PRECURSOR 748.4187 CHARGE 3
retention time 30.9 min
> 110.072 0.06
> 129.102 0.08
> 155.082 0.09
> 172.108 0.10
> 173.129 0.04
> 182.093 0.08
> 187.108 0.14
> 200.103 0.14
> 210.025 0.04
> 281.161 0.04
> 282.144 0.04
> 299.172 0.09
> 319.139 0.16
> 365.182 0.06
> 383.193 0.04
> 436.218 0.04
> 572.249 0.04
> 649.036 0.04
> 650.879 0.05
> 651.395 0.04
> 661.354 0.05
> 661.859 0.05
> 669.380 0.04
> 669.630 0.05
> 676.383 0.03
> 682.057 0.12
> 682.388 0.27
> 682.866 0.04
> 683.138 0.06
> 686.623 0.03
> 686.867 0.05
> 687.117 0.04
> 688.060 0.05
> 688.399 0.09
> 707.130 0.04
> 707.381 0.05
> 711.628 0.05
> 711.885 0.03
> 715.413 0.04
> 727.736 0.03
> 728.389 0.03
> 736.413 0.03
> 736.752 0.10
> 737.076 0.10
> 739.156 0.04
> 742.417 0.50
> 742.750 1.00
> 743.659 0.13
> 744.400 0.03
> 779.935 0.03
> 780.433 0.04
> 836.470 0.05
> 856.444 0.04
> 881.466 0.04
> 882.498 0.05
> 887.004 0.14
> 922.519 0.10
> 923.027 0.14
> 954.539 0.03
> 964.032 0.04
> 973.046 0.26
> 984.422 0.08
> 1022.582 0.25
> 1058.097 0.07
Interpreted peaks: [(110.07, "Imm-H"), (172.11, "a2"), (182.09, "b2-18"), (200.10, "b2"), (281.16, "b3-18"), (282.14, "b3-17"), (299.17, "b3"), (319.14, "y2"), (383.19, "b4-17"), (649.04, "y16^3"), (669.38, "b12-18^2"), (682.06, "y17^3"), (682.39, "y17^3 isotope"), (715.41, "y11^2"), (742.42, "precursor-18^3"), (742.75, "precursor-17^3"), (779.94, "y12^2"), (780.43, "y12^2 isotope"), (836.47, "y13^2"), (887.00, "y14^2"), (922.52, "y15^2"), (923.03, "y15^2 isotope"), (954.54, "b17-17^2"), (964.03, "y16-18^2"), (973.05, "y16^2"), (1022.58, "y17^2"), (1058.10, "y18^2")]
Candidate peptides:
- QAVTATLEEKRKEKAKIHY (confidence 99%)
Chemical formula: C99H167N29O30 | Theoretical neutral mass: 2242.2434 Da | Explained intensity: 66% | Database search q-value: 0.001 | Neutral mass: 2242.234 Da

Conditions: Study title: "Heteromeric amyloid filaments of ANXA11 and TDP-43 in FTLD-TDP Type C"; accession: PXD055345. Origin (species): Homo sapiens. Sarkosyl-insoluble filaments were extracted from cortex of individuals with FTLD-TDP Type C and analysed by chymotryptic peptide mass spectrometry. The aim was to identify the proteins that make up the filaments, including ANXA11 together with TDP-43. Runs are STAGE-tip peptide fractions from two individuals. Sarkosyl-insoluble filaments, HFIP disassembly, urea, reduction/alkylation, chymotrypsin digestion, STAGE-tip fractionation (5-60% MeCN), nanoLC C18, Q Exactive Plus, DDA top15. Experimental condition: material: prefrontal cortex, sarkosyl-insoluble filament extract; clinical group: FTLD-TDP type C; extract: sarkosyl-insoluble, chymotrypsin digest; fraction: 3. The sample was digested using chymotrypsin. Instrument: Q Exactive Plus (fragmentation by HCD).